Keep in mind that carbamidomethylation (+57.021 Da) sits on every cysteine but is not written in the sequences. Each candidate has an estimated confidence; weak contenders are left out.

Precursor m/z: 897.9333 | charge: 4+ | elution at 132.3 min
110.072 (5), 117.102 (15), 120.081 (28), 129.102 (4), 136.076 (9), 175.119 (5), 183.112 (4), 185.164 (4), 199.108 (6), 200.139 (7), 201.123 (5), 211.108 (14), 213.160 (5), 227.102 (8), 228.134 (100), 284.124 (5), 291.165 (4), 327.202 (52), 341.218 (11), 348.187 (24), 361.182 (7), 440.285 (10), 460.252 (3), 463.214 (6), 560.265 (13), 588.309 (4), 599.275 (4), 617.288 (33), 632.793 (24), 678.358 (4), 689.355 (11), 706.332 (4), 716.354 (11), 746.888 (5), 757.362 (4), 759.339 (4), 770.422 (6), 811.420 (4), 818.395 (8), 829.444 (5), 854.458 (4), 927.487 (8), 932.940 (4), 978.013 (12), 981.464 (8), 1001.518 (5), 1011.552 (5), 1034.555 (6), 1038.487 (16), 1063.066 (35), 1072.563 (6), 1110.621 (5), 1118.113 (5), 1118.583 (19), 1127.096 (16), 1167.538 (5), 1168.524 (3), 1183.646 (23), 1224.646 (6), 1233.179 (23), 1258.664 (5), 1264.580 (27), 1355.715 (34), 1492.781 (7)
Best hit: VTAGDSEVEAAAQAAGIHDAILSFPEGYETQVGER (fairly confident, 90%)
Elemental formula: C154H238N42O57 | Theoretical neutral mass: 3587.7016 Da | Precursor mass error: +0.7 ppm | Backbone bonds with an ion: 13 of 34 | Protein: ATP-binding cassette sub-family B member 6 (Abcb6, Q9DC29) | Position in protein: 689-723 | Organism: Mus musculus | Observed mass: 3587.704 Da | Order not fixed by the main ion series: V1-T2, A3-A20, I21-S23, G33-E34
Fragment assignments:
- 175.119: y1
- 361.182: y3
- 460.252: y4
- 588.309: y5
- 689.355: y6
- 818.395: y7
- 981.464: y8
- 1038.487: y9
- 1167.538: y10
- 1264.580: y11
- 632.793: y11 2+
- 706.332: y12 2+
- 201.123: b2
- 932.940: b20 2+
- 183.112: b2-H2O
- 284.124: int PEG
- 110.072: imm(H)
- 120.081: imm(F)
- 136.076: imm(Y)

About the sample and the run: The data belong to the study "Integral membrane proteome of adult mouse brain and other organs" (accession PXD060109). The sample was sourced from Mus musculus. Conditions of this sample: genotype: wild type; material: spleen; extract: integral membrane fraction (carbonate-extracted); time: adult. Cleaved with trypsin.